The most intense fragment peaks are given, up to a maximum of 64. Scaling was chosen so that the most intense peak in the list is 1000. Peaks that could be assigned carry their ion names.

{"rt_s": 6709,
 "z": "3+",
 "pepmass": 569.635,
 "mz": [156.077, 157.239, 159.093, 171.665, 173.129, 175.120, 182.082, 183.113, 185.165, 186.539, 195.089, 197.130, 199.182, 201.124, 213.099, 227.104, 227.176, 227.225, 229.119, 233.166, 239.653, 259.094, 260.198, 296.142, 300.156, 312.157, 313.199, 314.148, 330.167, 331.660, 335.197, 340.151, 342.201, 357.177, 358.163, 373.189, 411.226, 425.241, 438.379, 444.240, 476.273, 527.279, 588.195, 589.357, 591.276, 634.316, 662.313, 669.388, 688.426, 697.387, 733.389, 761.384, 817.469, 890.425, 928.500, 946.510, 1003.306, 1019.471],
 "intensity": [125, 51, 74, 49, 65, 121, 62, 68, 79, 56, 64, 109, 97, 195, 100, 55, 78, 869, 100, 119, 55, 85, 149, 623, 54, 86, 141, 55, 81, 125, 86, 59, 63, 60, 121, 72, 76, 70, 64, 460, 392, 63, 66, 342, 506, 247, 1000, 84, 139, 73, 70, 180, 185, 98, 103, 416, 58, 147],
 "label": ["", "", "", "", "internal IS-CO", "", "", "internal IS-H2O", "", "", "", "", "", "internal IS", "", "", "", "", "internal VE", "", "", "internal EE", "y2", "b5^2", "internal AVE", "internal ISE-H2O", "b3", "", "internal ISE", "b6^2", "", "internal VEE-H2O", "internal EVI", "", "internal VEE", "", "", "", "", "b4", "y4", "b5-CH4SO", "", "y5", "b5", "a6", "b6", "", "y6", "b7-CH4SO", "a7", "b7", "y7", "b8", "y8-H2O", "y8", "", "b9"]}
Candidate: RGVMM[Oxidation]AVEEVISELK
Assignment confidence: strong
Other contenders: none close
Chemical formula: C72H127N19O24S2 | Bond coverage: 10 of 14 | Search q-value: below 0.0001 | Protein: 60 kDa heat shock protein, mitochondrial (hspd1, Q803B0) | Protein's organism: Danio rerio | Order not shown by the fragments: R1-V3, S12-E13, L14-K15

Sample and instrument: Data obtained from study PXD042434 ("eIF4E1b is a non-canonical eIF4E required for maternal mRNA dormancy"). Sampled organism(s): Danio rerio. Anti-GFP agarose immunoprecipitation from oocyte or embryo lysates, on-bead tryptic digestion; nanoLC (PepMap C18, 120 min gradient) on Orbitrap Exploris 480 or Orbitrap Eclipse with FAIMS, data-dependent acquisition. Protein cleavage by trypsin. Acquired with HCD fragmentation.